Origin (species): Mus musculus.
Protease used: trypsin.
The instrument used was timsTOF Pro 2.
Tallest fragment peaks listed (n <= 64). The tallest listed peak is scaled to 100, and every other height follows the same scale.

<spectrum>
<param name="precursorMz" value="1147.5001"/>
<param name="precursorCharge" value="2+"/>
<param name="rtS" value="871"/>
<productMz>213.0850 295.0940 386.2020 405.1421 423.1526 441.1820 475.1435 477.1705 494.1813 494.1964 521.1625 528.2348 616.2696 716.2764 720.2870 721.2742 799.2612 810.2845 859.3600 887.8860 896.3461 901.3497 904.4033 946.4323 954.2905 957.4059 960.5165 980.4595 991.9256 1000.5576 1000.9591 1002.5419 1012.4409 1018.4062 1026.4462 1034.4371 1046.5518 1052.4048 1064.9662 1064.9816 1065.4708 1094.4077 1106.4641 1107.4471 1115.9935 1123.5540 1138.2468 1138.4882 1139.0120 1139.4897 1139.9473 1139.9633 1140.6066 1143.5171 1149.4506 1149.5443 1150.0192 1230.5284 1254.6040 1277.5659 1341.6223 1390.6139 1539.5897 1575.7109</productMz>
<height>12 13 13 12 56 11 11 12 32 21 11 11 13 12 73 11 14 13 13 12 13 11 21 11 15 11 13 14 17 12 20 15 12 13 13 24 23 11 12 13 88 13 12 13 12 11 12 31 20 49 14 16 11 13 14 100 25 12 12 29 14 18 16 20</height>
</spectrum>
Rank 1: LNEGNSAM[Oxidation]ANGIEKEPEAQEM[Oxidation] - fairly confident, 90%
Formula: C91H148N26O39S2; Calculated monoisotopic mass: 2292.9838 Da; Share of listed intensity explained: 24%; Backbone bonds with an ion: 9 of 20; Organism: Mus musculus; Precursor neutral mass: 2292.986 Da; Stretches of unproven order: L1-N5, S6-A9, G11-I12, E13-E15, P16-E17
Peak labels:
720.2870  y6
423.1526  y3
1138.4882  precursor-H2O++
494.1964  y4
1390.6139  y12
991.9256  b19-NH3++
295.0940  y2
1018.4062  b10
1064.9816  b20++
405.1421  y3-H2O
1106.4641  y9
477.1705  y4-NH3
528.2348  b5